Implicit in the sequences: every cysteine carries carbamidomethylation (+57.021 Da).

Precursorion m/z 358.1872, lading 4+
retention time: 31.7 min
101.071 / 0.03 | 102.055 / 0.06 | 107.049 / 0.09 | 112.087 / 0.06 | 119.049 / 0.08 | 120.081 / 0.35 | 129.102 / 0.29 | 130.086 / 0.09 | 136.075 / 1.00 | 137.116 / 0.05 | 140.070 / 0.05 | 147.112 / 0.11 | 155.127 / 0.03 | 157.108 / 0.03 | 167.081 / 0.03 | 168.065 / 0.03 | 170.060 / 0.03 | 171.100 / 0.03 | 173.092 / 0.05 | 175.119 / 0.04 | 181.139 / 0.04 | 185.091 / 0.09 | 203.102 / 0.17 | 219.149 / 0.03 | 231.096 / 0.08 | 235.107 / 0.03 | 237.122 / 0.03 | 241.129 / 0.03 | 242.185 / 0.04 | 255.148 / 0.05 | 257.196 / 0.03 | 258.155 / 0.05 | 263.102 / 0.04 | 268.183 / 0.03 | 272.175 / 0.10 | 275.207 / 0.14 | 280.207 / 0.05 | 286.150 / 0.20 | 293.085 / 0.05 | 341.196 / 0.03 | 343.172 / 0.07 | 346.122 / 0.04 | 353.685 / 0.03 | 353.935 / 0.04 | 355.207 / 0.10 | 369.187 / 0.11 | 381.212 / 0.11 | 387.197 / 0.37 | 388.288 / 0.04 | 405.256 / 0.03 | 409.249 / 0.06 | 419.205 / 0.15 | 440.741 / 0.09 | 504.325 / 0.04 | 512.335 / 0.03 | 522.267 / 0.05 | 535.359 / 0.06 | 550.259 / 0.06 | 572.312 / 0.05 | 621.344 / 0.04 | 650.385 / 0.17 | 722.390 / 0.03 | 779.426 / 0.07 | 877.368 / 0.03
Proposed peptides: {"RETYTEDFIKK": "firm, 99%"}
Modifications: none; Molecular formula: C64H100N16O21; Monoisotopic mass: 1428.7249 Da; Mass error: -3.6 ppm; Protein: Small ribosomal subunit protein uS9m (MRPS9, P82933); Protein positions: 66-76; Organism: Homo sapiens; Order not shown by the fragments: R1-E2
Peak labels: imm(Y) (136.075), b3 (387.197), imm(F) (120.081), y1-H2O (129.102), b2 (286.150), y5 (650.385), internal-ET-CO (203.102), y2 (275.207), y6-H2O++ (381.212), y1 (147.112), b3-H2O (369.187), y7++ (440.741), y1-NH3 (130.086), internal-ET (231.096), y6 (779.426), imm(E) (102.055), imm(R-NH3) (112.087), y4 (535.359), b4 (550.259), y8++ (522.267), a2 (258.155), internal-TED (346.122), p-H2O++++ iso1 (353.935), y3 (388.288), internal-DF (263.102), internal-IK (242.185), p-H2O++++ (353.685), y4++ (268.183), y2-H2O (257.196), b7-H2O (877.368), internal-DF-CO (235.107)

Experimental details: Biological source: Homo sapiens. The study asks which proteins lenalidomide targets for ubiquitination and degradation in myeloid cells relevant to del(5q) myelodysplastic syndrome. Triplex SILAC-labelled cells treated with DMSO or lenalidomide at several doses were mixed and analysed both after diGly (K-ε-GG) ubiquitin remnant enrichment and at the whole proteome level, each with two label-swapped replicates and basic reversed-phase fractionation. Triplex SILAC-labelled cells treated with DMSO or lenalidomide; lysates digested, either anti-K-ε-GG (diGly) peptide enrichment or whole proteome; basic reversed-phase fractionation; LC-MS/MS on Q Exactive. Recorded for this sample: extract: whole proteome; method: triplex SILAC (light/medium/heavy), basic reversed-phase fractionation, Q Exactive; silac mix: light lenalidomide 1 uM, medium lenalidomide 10 uM, heavy DMSO; fraction: 16. The enzyme used for digestion was trypsin. Tandem mass spectra were obtained by HCD.